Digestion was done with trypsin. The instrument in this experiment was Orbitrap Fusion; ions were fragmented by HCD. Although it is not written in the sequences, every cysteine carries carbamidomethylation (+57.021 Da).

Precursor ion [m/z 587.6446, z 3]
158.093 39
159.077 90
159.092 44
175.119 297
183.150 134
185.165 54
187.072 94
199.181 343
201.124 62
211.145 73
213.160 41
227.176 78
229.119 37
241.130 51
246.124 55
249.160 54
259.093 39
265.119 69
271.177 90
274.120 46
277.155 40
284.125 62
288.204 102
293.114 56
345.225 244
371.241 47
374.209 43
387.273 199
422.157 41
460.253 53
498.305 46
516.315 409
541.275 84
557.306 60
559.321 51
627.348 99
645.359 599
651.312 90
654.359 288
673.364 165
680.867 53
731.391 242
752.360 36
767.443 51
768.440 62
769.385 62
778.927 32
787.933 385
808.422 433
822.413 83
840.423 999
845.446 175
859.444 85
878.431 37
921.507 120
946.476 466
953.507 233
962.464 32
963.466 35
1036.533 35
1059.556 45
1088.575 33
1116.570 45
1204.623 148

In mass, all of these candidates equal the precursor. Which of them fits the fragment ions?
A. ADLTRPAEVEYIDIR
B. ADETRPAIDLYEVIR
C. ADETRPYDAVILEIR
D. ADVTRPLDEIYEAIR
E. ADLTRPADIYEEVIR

Option E. Matches (b and y ions) = 14 for A, 7 for B, 5 for C, 5 for D and 19 for E.

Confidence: confident
Ions assigned: 175.12 -> y1; 288.20 -> y2; 387.27 -> y3; 516.32 -> y4; 645.36 -> y5; 808.42 -> y6; 921.51 -> y7; 1036.53 -> y8; 1204.62 -> y10; 680.87 -> y11(2+); 731.39 -> y12(2+); 787.93 -> y13(2+); 845.45 -> y14(2+); 187.07 -> b2; 557.31 -> b5; 654.36 -> b6; 840.42 -> b8; 953.51 -> b9; 1116.57 -> b10; 158.09 -> y1-17; 271.18 -> y2-17; 498.31 -> y4-18; 627.35 -> y5-18; 778.93 -> y13-18(2+); 822.41 -> b8-18; 159.08 -> a2; 1088.58 -> a10; 185.17 -> internal-VI-28; 201.12 -> internal-DL-28; 213.16 -> internal-VI; 229.12 -> internal-DL; 249.16 -> internal-IY-28; 259.09 -> internal-EE; 265.12 -> internal-YE-28; 277.16 -> internal-IY; 284.13 -> internal-PAD; 293.11 -> internal-YE; 371.24 -> internal-LTR; 422.16 -> internal-YEE